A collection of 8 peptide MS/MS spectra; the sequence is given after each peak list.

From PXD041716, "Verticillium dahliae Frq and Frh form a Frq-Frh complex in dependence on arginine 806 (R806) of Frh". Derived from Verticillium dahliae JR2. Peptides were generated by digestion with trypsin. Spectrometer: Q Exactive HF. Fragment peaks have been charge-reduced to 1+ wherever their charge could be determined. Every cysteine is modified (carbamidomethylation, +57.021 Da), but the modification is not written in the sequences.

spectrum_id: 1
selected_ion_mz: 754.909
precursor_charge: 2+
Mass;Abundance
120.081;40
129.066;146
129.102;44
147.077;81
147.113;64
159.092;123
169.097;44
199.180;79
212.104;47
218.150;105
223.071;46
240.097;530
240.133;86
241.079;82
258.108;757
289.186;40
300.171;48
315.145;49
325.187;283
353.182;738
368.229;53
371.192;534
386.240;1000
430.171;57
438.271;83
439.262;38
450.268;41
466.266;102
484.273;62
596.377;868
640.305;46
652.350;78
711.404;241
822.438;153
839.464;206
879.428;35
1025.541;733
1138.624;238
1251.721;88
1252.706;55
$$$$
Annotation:
| m/z | ion |
|---|---|
| 147.113 | y1 +K |
| 218.150 | y2 +A |
| 289.186 | y3 +A |
| 386.240 | y4 +P |
| 596.377 | y6 +PL |
| 711.404 | y7 +D |
| 839.464 | y8 +Q |
| 1025.541 | y9 +W |
| 1138.624 | y10 +I |
| 258.108 | b2 +EQ |
| 371.192 | b3 +L |
| 484.273 | b4 +I |
| 129.102 | y1-H2O |
| 368.229 | y4-H2O |
| 822.438 | y8-NH3 |
| 240.097 | b2-H2O |
| 241.079 | b2-NH3 |
| 353.182 | b3-H2O |
| 466.266 | b4-H2O |
| 652.350 | b5-H2O |
| 169.097 | internal-PA |
| 240.133 | internal-PAA |
| 300.171 | internal-IW |
| 315.145 | internal-WQ |
| 430.171 | internal-WQD |
| 450.268 | internal-PLPAA |
| 159.092 | imm(W) |
Suggested sequence: EQLIWQDPLPAAK
Confidence in the match: near certain, 99%
Could also be: none in contention
Chemical formula: C70H109N17O20
Observed mass: 1507.803 Da

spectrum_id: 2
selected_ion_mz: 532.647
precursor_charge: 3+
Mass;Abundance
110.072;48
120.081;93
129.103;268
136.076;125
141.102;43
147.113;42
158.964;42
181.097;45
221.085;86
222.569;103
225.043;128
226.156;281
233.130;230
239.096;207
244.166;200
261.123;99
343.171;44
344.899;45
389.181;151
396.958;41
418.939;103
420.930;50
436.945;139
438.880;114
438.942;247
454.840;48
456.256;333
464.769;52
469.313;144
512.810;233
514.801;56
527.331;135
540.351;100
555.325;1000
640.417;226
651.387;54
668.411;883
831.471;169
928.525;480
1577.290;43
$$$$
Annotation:
| m/z | ion |
|---|---|
| 147.113 | y1 +K |
| 244.166 | y2 +P |
| 469.313 | y4 +PK |
| 540.351 | y5 +A |
| 831.471 | y7 +YQ |
| 343.171 | b3 +RAD |
| 456.256 | b4 +L |
| 555.325 | b5 +V |
| 668.411 | b6 +I |
| 928.525 | b8 +PY |
| 464.769 | b8++ |
| 129.103 | y1-H2O |
| 226.156 | y2-H2O |
| 651.387 | b6-NH3 |
| 527.331 | a5 |
| 640.417 | a6 |
| 233.130 | internal-PY-CO |
| 261.123 | internal-PY |
| 389.181 | internal-PYQ |
| 136.076 | imm(Y) |
Suggested sequence: RADLVIPYQAPKPK
Confidence in the match: near certain, 99%
Could also be: none in contention
Chemical formula: C74H122N20O19
Observed mass: 1594.919 Da

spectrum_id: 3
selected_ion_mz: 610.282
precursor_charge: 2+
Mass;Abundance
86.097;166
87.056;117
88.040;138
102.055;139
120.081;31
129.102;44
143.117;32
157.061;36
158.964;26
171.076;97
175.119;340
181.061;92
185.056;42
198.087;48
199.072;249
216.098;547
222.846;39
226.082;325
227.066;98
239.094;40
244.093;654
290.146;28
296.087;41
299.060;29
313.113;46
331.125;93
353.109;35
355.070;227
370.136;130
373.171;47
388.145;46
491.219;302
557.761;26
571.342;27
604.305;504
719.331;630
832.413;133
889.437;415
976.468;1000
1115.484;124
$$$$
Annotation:
| m/z | ion |
|---|---|
| 175.119 | y1 +R |
| 290.146 | y2 +D |
| 491.219 | y4 +SN |
| 604.305 | y5 +L |
| 719.331 | y6 +D |
| 832.413 | y7 +I |
| 889.437 | y8 +G |
| 976.468 | y9 +S |
| 244.093 | b2 +NE |
| 331.125 | b3 +S |
| 388.145 | b4 +G |
| 226.082 | b2-H2O |
| 227.066 | b2-NH3 |
| 313.113 | b3-H2O |
| 370.136 | b4-H2O |
| 87.056 | a1 |
| 216.098 | a2 |
| 373.171 | internal-SGID |
| 86.097 | imm(L/I) |
| 88.040 | imm(D) |
| 102.055 | imm(E) |
Suggested sequence: NESGIDLSNDR
Confidence in the match: near certain, 99%
Could also be: none in contention
Chemical formula: C47H78N16O22
Observed mass: 1218.549 Da

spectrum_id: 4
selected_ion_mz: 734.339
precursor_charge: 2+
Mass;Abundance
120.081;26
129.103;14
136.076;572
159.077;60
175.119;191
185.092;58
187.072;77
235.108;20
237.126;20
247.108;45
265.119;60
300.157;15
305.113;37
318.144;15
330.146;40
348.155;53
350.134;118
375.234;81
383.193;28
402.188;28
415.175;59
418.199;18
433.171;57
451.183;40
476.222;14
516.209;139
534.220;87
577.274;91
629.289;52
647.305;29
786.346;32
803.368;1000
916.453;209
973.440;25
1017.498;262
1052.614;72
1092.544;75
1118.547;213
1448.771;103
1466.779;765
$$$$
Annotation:
| m/z | ion |
|---|---|
| 175.119 | y1 +R |
| 476.222 | y3 +WD |
| 577.274 | y4 +T |
| 803.368 | y6 +PE |
| 402.188 | y6++ |
| 916.453 | y7 +L |
| 1017.498 | y8 +T |
| 1118.547 | y9 +T |
| 187.072 | b2 +DA |
| 350.134 | b3 +Y |
| 451.183 | b4 +T |
| 786.346 | y6-NH3 |
| 433.171 | b4-H2O |
| 534.220 | b5-H2O |
| 647.305 | b6-H2O |
| 159.077 | a2 |
| 235.108 | internal-AY |
| 237.126 | internal-YT-CO |
| 247.108 | internal-YT-H2O |
| 265.119 | internal-YT |
| 136.076 | imm(Y) |
Suggested sequence: DAYTTLPETWDR
Confidence in the match: near certain, 99%
Could also be: none in contention
Chemical formula: C65H94N16O23
Observed mass: 1466.663 Da

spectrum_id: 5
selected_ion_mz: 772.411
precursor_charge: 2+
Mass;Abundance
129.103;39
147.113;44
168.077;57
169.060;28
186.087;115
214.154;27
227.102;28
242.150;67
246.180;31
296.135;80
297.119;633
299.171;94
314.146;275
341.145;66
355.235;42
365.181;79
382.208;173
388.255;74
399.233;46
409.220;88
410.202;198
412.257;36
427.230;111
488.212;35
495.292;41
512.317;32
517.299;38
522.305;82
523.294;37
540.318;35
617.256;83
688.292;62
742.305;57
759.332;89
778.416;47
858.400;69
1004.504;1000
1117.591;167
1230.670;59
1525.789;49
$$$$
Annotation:
| m/z | ion |
|---|---|
| 147.113 | y1 +K |
| 246.180 | y2 +V |
| 388.255 | y4 +AA |
| 517.299 | y5 +E |
| 778.416 | y7 +NF |
| 1004.504 | y9 +PE |
| 1117.591 | y10 +L |
| 1230.670 | y11 +L |
| 186.087 | b2 +QG |
| 314.146 | b3 +Q |
| 427.230 | b4 +L |
| 540.318 | b5 +L |
| 129.103 | y1-H2O |
| 168.077 | b2-H2O |
| 169.060 | b2-NH3 |
| 296.135 | b3-H2O |
| 297.119 | b3-NH3 |
| 409.220 | b4-H2O |
| 410.202 | b4-NH3 |
| 522.305 | b5-H2O |
| 523.294 | b5-NH3 |
| 399.233 | a4 |
| 512.317 | a5 |
| 214.154 | internal-QL-CO |
| 227.102 | internal-PE |
| 242.150 | internal-QL |
| 299.171 | internal-GQL |
| 341.145 | internal-PEN |
| 355.235 | internal-QLL |
| 412.257 | internal-GQLL |
| 488.212 | internal-PENF |
| 617.256 | internal-PENFE |
| 688.292 | internal-PENFEA |
Suggested sequence: QGQLLPENFEAAVK
Confidence in the match: near certain, 99%
Could also be: none in contention
Chemical formula: C69H110N18O22
Observed mass: 1542.807 Da

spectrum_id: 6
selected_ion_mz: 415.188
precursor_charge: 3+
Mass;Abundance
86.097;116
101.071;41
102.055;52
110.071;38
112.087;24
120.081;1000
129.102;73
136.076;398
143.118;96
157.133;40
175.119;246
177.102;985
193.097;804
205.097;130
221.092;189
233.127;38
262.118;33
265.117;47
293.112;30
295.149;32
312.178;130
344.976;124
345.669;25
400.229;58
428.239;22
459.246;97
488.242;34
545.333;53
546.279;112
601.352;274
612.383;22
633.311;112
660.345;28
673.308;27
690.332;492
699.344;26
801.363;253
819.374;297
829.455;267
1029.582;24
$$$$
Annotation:
| m/z | ion |
|---|---|
| 175.119 | y1 +R |
| 312.178 | y2 +H |
| 459.246 | y3 +F |
| 546.279 | y4 +S |
| 633.311 | y5 +S |
| 690.332 | y6 +G |
| 345.669 | y6++ |
| 819.374 | y7 +E |
| 205.097 | b2 +GF |
| 262.118 | b3 +G |
| 295.149 | y2-NH3 |
| 673.308 | y6-NH3 |
| 801.363 | y7-H2O |
| 177.102 | a2 |
| 193.097 | internal-GY-CO |
| 221.092 | internal-GY |
| 265.117 | internal-YE-CO |
| 293.112 | internal-YE |
| 102.055 | imm(E) |
| 110.071 | imm(H) |
| 112.087 | imm(R-NH3) |
| 120.081 | imm(F) |
| 136.076 | imm(Y) |
Suggested sequence: GFGYEGSSFHR
Confidence in the match: near certain, 99%
Could also be: none in contention
Chemical formula: C56H74N16O17
Observed mass: 1242.542 Da

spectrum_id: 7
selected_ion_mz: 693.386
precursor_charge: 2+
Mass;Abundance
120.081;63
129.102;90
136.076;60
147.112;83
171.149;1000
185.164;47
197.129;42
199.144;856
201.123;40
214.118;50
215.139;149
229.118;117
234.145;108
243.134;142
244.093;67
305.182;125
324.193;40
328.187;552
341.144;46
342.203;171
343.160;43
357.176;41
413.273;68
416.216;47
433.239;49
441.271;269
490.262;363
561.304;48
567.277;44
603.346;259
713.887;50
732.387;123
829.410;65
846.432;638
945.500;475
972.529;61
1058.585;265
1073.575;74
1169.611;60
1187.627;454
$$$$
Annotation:
| m/z | ion |
|---|---|
| 147.112 | y1 +K |
| 234.145 | y2 +S |
| 305.182 | y3 +A |
| 433.239 | y4 +Q |
| 490.262 | y5 +G |
| 603.346 | y6 +L |
| 732.387 | y7 +E |
| 846.432 | y8 +N |
| 945.500 | y9 +V |
| 1058.585 | y10 +L |
| 1187.627 | y11 +E |
| 199.144 | b2 +VV |
| 328.187 | b3 +E |
| 441.271 | b4 +L |
| 129.102 | y1-H2O |
| 416.216 | y4-NH3 |
| 829.410 | y8-NH3 |
| 1169.611 | y11-H2O |
| 171.149 | a2 |
| 413.273 | a4 |
| 201.123 | internal-VE-CO |
| 214.118 | internal-VN |
| 215.139 | internal-EL-CO |
| 229.118 | internal-VE |
| 243.134 | internal-EL |
| 244.093 | internal-NE |
| 324.193 | internal-VEL-H2O |
| 342.203 | internal-VEL |
| 343.160 | internal-VNE |
| 357.176 | internal-NEL |
Suggested sequence: VVELVNELGQASK
Confidence in the match: near certain, 99%
Could also be: none in contention
Chemical formula: C60H104N16O21
Observed mass: 1384.757 Da

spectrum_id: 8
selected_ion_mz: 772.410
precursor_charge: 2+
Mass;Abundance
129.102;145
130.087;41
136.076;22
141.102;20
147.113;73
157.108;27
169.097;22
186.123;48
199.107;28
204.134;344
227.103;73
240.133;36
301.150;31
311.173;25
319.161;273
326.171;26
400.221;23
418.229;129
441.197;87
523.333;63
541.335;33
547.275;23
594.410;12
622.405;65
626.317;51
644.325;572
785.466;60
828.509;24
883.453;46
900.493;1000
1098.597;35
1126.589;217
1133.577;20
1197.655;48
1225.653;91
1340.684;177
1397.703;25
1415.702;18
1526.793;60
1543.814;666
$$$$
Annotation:
| m/z | ion |
|---|---|
| 147.113 | y1 +K |
| 204.134 | y2 +G |
| 319.161 | y3 +D |
| 418.229 | y4 +V |
| 547.275 | y5 +E |
| 644.325 | y6 +P |
| 523.333 | b5 |
| 622.405 | b6 +V |
| 785.466 | b7 +Y |
| 900.493 | b8 +D |
| 1126.589 | b10 +PE |
| 1225.653 | b11 +V |
| 1340.684 | b12 +D |
| 1397.703 | b13 +G |
| 129.102 | y1-H2O |
| 130.087 | y1-NH3 |
| 186.123 | y2-H2O |
| 301.150 | y3-H2O |
| 400.221 | y4-H2O |
| 626.317 | y6-H2O |
| 594.410 | a6 |
| 1098.597 | a10 |
| 1197.655 | a11 |
| 1543.814 | prec |
| 199.107 | internal-PE-CO |
| 227.103 | internal-PE |
| 326.171 | internal-PEV |
| 441.197 | internal-DPEV |
| 136.076 | imm(Y) |
Suggested sequence: RGPLVVYDPEVDGK
Confidence in the match: near certain, 99%
Could also be: none in contention
Chemical formula: C69H110N18O22
Observed mass: 1542.805 Da